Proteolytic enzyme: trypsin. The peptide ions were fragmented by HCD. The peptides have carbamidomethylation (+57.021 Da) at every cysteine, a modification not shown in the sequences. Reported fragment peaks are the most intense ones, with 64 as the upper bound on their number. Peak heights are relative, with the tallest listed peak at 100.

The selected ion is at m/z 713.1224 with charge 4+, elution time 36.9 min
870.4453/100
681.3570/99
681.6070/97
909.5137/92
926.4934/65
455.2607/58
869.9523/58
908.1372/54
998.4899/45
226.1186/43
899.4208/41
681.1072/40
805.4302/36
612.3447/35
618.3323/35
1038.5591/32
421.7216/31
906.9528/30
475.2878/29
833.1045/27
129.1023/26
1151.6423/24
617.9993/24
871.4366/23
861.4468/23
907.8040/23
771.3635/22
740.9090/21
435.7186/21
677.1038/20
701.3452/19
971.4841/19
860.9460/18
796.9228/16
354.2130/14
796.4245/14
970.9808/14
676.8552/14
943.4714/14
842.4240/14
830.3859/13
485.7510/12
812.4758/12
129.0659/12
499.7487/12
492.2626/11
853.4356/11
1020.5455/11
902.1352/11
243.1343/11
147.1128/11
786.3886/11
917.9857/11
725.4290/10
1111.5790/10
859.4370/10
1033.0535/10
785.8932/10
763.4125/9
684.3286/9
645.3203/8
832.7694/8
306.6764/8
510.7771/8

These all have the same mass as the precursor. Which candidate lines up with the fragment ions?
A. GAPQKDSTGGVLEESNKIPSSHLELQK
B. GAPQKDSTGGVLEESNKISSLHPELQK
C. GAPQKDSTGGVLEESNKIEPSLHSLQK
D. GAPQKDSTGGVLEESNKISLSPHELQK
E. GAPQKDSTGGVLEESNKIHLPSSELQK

Answer: C
Count of matched b and y ions: 18 for A, 18 for B, 25 for C, 18 for D and 18 for E.

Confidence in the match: 99%
Ions assigned: 147.1128 = y1 +K | 475.2878 = y4 +SLQ | 612.3447 = y5 +H | 306.6764 = y5 2+ | 725.4290 = y6 +L | 909.5137 = y8 +PS | 455.2607 = y8 2+ | 1038.5591 = y9 +E | 1151.6423 = y10 +I | 740.9090 = y13 2+ +SNK | 805.4302 = y14 2+ +E | 869.9523 = y15 2+ +E | 926.4934 = y16 2+ +L | 617.9993 = y16 3+ | 1033.0535 = y19 2+ +GGV | 832.7694 = y23 3+ | 907.8040 = y25 3+ +PQ | 681.1072 = y25 4+ | 129.0659 = b2 +GA | 226.1186 = b3 +P | 684.3286 = b7 | 899.4208 = b10 +TGG | 998.4899 = b11 +V | 499.7487 = b11 2+ | 1111.5790 = b12 +L | 970.9808 = b19 2+ | 129.1023 = y1-H2O | 354.2130 = y6-H2O 2+ | 1020.5455 = y9-H2O | 510.7771 = y9-H2O 2+ | 796.4245 = y14-H2O 2+ | 796.9228 = y14-NH3 2+ | 860.9460 = y15-H2O 2+ | 861.4468 = y15-NH3 2+ | 917.9857 = y16-NH3 2+ | 243.1343 = LE internal | 618.3323 = y16 3+ 13C | 681.3570 = y25 4+ 13C | 681.6070 = y25 4+ 13C2 | 908.1372 = y25 3+ 13C | 971.4841 = b19 2+ 13C